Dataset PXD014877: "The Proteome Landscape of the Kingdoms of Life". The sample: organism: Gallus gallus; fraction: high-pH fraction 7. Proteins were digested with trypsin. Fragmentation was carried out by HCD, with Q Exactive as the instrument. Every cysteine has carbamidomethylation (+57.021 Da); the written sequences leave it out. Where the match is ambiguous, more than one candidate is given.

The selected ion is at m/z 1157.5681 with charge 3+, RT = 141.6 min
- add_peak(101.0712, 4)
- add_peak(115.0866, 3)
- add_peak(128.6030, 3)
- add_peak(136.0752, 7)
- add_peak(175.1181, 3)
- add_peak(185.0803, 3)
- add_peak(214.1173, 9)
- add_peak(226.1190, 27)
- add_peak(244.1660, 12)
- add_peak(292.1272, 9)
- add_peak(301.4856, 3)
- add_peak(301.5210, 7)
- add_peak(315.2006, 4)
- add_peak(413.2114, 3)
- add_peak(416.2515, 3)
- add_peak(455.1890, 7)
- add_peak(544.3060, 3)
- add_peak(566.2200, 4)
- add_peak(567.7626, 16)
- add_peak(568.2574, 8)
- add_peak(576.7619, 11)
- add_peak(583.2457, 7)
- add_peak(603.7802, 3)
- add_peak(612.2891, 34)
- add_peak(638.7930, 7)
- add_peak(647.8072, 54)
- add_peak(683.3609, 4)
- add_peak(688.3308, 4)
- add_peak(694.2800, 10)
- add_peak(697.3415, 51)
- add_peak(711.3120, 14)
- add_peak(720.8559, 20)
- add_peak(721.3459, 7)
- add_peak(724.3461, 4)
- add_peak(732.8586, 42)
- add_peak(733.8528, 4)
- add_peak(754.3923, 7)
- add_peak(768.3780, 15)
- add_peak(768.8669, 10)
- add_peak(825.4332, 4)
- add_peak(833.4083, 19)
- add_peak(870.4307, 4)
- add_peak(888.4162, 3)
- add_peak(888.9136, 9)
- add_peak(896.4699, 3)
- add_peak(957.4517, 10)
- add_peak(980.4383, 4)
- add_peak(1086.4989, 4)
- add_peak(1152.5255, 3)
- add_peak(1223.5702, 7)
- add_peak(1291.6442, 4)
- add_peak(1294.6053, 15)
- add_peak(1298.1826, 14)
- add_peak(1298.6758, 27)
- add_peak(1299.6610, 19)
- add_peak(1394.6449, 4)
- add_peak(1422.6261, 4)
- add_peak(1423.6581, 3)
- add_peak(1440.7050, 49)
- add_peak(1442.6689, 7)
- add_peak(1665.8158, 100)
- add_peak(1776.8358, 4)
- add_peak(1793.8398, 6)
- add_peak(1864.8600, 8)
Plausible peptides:
- QYYQQPTATAAAVAAAAQPQPSVAESYYQTAPK 99%
Formula: C155H232N40O51 | Precursor mass error: +1.0 ppm | Share of listed intensity explained: 50% | Backbone bonds with an ion: 19 of 32 | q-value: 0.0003 | Measured neutral mass: 3469.682 Da | Order not fixed by the main ion series: Q1-Y2, P6-A8, T9-A10, V13-A16, P19-Q20, P21-A24, P32-K33
Peak identities: a(1) 101.0712; immonium Y 136.0752; int AAA 214.1173; int QP 226.1190; y(2) 244.1660; b(2) 292.1272; y(3) 315.2006; y(4) 416.2515; b(3) 455.1890; y(5) 544.3060; b(4)-NH3 566.2200; b(4) 583.2457; b(5)-NH3 694.2800; b(5) 711.3120; y(13) 2+ 720.8559; y(15) 2+ 833.4083; y(7) 870.4307; y(16)-H2O 2+ 888.4162; y(16)-NH3 2+ 888.9136; y(8) 957.4517; b(8) 980.4383; y(9) 1086.4989; b(10) 1152.5255; b(11) 1223.5702; b(12) 1294.6053; y(13)-NH3 1423.6581; y(13) 1440.7050; y(15) 1665.8158; y(16)-NH3 1776.8358; y(16) 1793.8398; y(17) 1864.8600